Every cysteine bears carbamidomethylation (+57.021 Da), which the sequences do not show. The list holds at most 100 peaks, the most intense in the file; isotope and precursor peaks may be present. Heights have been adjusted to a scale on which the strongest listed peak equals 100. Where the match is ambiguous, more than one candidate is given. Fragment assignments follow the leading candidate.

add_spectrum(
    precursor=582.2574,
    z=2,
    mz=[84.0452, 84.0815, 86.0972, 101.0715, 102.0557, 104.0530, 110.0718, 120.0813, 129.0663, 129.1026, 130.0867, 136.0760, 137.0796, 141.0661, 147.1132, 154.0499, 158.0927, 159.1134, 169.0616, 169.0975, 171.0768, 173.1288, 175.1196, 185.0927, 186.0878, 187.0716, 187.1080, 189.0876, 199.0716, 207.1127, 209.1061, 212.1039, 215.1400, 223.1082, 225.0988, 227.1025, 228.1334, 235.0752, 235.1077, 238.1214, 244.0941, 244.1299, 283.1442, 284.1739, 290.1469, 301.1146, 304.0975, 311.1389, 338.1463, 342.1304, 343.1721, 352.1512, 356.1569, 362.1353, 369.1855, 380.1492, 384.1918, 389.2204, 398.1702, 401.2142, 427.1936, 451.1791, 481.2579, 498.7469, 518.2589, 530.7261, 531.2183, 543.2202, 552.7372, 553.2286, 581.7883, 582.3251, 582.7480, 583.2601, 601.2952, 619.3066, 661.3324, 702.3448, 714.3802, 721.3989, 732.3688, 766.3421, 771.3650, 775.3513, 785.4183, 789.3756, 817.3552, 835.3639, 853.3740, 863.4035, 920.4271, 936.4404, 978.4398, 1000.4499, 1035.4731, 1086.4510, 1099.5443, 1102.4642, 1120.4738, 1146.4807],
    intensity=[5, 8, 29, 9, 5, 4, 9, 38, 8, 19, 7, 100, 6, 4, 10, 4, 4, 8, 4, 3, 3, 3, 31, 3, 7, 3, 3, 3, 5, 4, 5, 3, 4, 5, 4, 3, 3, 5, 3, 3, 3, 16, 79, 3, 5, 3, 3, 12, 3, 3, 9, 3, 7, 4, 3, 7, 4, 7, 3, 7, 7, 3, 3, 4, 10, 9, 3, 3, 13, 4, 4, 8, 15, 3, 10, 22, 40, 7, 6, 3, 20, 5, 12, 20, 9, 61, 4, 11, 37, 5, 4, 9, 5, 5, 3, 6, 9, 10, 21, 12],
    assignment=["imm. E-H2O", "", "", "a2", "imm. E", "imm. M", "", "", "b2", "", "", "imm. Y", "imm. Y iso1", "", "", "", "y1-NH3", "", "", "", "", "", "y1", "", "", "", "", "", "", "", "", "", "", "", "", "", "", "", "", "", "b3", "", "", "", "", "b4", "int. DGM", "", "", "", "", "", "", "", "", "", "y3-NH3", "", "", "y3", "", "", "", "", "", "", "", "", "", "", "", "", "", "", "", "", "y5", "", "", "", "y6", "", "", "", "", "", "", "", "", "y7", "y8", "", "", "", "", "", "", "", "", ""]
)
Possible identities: {"GADGMAPYPER": "highly likely"}
PTMs: none | Calculated mass: 1162.5077 Da | Intensity explained: 26% | Protein: Uncharacterized protein (SMACR_02451, A0A8S8ZND1) | Position in protein: 154-164 | Organism: Sordaria macrospora | Observed mass: 1162.500 Da | Residues whose order the peaks leave open: G1-A2, P7-Y8, P9-E10

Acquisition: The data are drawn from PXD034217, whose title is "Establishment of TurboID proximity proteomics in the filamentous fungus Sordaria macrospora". The sample originates from Sordaria macrospora. Conditions of this sample: material: mycelium; medium: Sordaria Westergaard's medium with 50 nM biotin and 40 mg/L arginine; time: 4 days growth; treatment: biotin boost 10 µM, 30 min; extract: biotin affinity purification (Strep-Tactin). Digestion of the proteins employed trypsin. The experiment used Q Exactive HF as its mass spectrometer. Peaks come from MaxQuant's processed lists, in which most multiply charged fragments are given as 1+.